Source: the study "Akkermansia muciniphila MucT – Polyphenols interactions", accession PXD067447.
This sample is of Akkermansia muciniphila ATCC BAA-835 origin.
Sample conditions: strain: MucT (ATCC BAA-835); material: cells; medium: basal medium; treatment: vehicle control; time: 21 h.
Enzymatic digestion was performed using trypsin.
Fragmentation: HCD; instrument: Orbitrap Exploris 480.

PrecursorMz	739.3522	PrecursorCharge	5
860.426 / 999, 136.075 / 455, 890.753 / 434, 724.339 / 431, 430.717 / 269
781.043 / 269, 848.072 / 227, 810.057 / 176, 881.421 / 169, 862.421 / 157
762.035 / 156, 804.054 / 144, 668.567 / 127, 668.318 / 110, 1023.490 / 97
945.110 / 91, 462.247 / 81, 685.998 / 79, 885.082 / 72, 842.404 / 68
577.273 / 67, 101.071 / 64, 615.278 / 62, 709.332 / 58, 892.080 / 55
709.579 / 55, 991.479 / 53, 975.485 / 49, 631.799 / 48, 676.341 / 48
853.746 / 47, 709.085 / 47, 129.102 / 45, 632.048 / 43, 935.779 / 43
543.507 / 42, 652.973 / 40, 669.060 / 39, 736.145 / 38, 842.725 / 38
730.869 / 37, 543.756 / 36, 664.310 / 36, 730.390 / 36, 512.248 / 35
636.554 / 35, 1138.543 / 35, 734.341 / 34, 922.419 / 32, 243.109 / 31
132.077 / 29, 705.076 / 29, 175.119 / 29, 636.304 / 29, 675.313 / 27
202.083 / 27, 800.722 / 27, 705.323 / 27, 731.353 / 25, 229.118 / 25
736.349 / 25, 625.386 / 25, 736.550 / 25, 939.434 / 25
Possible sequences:
* ARDMSRPTHYERNNDIVDLGSNQYPSVDWTR | 90%
PTMs: none | Chemical formula: C156H238N50O53S | Error: +1.6 ppm | Intensity explained: 67% | Protein's organism: Akkermansia muciniphila | Neutral mass: 3691.725 Da
Peaks accounted for:
860.426 / 999 y7, 136.075 / 455 immonium Y, 890.753 / 434 b23+++, 724.339 / 431 b18+++, 430.717 / 269 y7++
781.043 / 269 b20+++, 848.072 / 227 b22+++, 810.057 / 176 b21+++, 881.421 / 169 ?, 862.421 / 157 ?
762.035 / 156 b19+++, 804.054 / 144 ?, 668.567 / 127 ?, 668.318 / 110 ?, 1023.490 / 97 y8
945.110 / 91 b24+++, 462.247 / 81 y3, 685.998 / 79 b17+++, 885.082 / 72 ?, 842.404 / 68 ?
577.273 / 67 y4, 101.071 / 64 immonium Q, 615.278 / 62 b15+++, 709.332 / 58 ?, 892.080 / 55 ?
709.579 / 55 ?, 991.479 / 53 ?, 975.485 / 49 ?, 631.799 / 48 ?, 676.341 / 48 y5
853.746 / 47 ?, 709.085 / 47 ?, 129.102 / 45 ?, 632.048 / 43 ?, 935.779 / 43 ?
543.507 / 42 ?, 652.973 / 40 b16+++, 669.060 / 39 ?, 736.145 / 38 ?, 842.725 / 38 ?
730.869 / 37 ?, 543.756 / 36 ?, 664.310 / 36 ?, 730.390 / 36 ?, 512.248 / 35 y8++
636.554 / 35 ?, 1138.543 / 35 ?, 734.341 / 34 ?, 922.419 / 32 b15++, 243.109 / 31 internal-NQ
132.077 / 29 ?, 705.076 / 29 ?, 175.119 / 29 y1, 636.304 / 29 ?, 675.313 / 27 ?
202.083 / 27 internal-SN, 800.722 / 27 ?, 705.323 / 27 y12++, 731.353 / 25 ?, 229.118 / 25 internal-DI
736.349 / 25 ?, 625.386 / 25 ?, 736.550 / 25 ?, 939.434 / 25 ?